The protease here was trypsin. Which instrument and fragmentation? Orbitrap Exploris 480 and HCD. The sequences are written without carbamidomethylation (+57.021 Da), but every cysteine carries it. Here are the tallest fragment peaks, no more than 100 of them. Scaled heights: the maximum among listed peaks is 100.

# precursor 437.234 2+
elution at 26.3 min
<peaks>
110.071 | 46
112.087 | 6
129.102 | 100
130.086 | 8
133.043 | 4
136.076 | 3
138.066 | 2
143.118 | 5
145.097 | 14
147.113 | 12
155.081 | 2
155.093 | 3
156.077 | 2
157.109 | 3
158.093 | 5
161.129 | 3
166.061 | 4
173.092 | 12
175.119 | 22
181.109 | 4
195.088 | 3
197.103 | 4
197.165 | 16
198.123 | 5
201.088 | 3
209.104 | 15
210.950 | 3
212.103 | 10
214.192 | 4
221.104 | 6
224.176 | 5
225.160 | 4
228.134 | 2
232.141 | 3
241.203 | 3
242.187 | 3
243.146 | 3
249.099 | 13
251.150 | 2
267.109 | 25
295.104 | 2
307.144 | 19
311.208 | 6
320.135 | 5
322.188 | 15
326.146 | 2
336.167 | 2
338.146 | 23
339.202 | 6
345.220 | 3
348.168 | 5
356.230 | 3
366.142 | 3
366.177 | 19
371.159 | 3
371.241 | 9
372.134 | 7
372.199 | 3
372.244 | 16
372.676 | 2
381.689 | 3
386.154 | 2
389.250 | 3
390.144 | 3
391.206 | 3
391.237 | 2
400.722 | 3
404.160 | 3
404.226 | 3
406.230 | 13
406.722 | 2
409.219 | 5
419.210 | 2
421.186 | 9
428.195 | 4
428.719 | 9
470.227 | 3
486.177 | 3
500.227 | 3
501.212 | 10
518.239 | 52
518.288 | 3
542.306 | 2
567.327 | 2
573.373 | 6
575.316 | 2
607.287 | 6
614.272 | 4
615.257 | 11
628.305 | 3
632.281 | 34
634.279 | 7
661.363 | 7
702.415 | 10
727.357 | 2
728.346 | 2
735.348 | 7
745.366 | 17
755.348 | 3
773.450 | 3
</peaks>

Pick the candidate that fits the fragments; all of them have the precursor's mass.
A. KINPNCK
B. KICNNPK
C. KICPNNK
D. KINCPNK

Candidate A: KINPNCK. Looking at matched b and y ions, we get 10 for A, 5 for B, 5 for C and 7 for D.

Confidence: 99%
Peak labels: 147.11 -> y1 | 307.14 -> y2 | 421.19 -> y3 | 518.24 -> y4 | 632.28 -> y5 | 745.37 -> y6 | 242.19 -> b2 | 356.23 -> b3 | 567.33 -> b5 | 727.36 -> b6 | 129.10 -> y1-H2O | 130.09 -> y1-NH3 | 404.16 -> y3-NH3 | 500.23 -> y4-H2O | 501.21 -> y4-NH3 | 615.26 -> y5-NH3 | 728.35 -> y6-NH3 | 224.18 -> b2-H2O | 225.16 -> b2-NH3 | 339.20 -> b3-NH3 | 214.19 -> a2 | 428.72 -> prec-NH3++ | 326.15 -> internal NPN | 372.13 -> internal PNC | 486.18 -> internal NPNC | 133.04 -> imm. C(cam)